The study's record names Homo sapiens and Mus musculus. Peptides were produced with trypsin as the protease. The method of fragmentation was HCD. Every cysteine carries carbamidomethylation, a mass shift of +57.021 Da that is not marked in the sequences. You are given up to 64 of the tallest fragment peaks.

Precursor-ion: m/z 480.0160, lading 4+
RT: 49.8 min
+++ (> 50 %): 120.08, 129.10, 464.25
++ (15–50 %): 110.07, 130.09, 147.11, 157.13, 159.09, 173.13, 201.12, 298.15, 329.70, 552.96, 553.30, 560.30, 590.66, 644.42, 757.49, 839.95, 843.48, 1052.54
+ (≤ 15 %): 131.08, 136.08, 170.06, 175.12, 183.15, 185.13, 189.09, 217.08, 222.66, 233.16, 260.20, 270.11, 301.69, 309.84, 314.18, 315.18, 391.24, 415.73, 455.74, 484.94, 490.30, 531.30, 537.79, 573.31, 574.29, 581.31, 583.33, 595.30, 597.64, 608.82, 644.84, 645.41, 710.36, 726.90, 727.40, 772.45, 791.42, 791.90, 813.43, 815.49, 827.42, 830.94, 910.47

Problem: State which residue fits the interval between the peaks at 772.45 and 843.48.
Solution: The gap amounts to 71.03; the matching residue is alanine (A) at residue mass 71.04.

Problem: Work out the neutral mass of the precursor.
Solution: It is 1916.035 Da, since (m/z − 1.00728) × 4 gives that value.

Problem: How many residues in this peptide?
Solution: Length: 17 residues.

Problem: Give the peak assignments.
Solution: 175.12 (y1) | 222.66 (y3(2+)) | 329.70 (y5(2+)) | 415.73 (y7(2+)) | 464.25 (y8(2+)) | 309.84 (y8(3+)) | 537.79 (y9(2+)) | 573.31 (y10(2+)) | 608.82 (y11(2+)) | 552.96 (y15(3+)) | 590.66 (y16(3+)) | 531.30 (b4) | 772.45 (b7) | 843.48 (b8) | 813.43 (y7-NH3) | 910.47 (y8-NH3) | 455.74 (y8-NH3(2+)) | 233.16 (a2) | 815.49 (a8) | 270.11 (int. PGD) | 120.08 (immonium F) | 553.30 (y15(3+) isotope)

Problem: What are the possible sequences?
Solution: {"FLNRVAAAFPGDVDRLR": "very strong, 99%"}

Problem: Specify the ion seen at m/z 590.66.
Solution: m/z 590.66 represents y16(3+), namely the last 16 residues (LNRVAAAFPGDVDRLR), charge 3+.